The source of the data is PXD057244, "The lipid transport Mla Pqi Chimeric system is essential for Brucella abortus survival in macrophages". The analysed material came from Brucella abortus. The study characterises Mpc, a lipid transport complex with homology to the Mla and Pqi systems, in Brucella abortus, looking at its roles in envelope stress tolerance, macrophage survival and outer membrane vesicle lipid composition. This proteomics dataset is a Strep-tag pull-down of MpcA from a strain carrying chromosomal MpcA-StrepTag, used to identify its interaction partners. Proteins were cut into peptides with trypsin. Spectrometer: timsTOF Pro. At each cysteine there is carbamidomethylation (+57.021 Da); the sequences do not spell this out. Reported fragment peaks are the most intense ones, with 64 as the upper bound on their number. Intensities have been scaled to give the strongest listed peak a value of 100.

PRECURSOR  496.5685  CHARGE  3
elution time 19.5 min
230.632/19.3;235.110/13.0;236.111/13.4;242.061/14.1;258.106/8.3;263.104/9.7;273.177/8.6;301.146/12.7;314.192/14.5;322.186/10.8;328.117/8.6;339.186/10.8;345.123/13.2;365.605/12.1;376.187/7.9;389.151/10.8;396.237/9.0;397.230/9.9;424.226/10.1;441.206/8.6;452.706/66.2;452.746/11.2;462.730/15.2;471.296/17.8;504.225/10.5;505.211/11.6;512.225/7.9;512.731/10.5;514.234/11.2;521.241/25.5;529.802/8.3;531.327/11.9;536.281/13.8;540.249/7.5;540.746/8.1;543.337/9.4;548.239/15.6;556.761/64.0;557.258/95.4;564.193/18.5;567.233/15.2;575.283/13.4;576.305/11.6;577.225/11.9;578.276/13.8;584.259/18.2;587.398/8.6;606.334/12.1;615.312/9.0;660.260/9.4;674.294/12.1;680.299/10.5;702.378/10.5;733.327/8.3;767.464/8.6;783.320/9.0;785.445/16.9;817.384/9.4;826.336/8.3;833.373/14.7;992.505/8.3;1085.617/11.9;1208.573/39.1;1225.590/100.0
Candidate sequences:
- DFLAHAEEDERR [confident, 99%]
Theoretical neutral mass: 1486.6801 Da
Precursor mass error: +2.4 ppm
Bonds covered: 7 of 11
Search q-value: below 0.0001
Observed mass: 1486.684 Da
Residues whose order the peaks leave open: D1-F2, E10-R12
Interpreted peaks: [(230.632, "y3 2+"), (235.110, "a2"), (263.104, "b2"), (314.192, "y2-NH3"), (322.186, "LAH internal"), (376.187, "b3"), (452.706, "y7 2+"), (512.225, "y8-H2O 2+"), (512.731, "y8-NH3 2+"), (521.241, "y8 2+"), (548.239, "y9-NH3 2+"), (556.761, "y9 2+"), (575.283, "y4"), (833.373, "y6"), (1208.573, "y10-NH3"), (1225.590, "y10")]